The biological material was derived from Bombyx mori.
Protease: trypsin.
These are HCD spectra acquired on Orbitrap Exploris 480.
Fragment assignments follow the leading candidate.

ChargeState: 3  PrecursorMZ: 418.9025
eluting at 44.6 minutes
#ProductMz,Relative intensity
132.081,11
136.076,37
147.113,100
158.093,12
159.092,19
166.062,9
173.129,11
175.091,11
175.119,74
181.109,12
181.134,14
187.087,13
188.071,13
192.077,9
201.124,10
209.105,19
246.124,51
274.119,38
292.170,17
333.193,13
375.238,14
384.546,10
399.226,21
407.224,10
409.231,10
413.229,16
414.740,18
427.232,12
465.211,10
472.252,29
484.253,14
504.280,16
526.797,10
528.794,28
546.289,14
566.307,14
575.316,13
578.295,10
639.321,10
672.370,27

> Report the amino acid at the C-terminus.
That is arginine (R).

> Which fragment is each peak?
158.09 is y1-NH3, 175.12 is y1, 292.17 is b4^2, 375.24 is y3, 413.23 is precursor-NH3^3, 414.74 is y7^2, 427.23 is b3, 472.25 is y8^2, 484.25 is b8^2, 504.28 is y4, 528.79 is y9^2, 566.31 is b4-NH3, 575.32 is y5, 672.37 is y6

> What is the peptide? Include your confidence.
(ac)-RLDRPAESLR
Match confidence: 85%
Other candidates: none in contention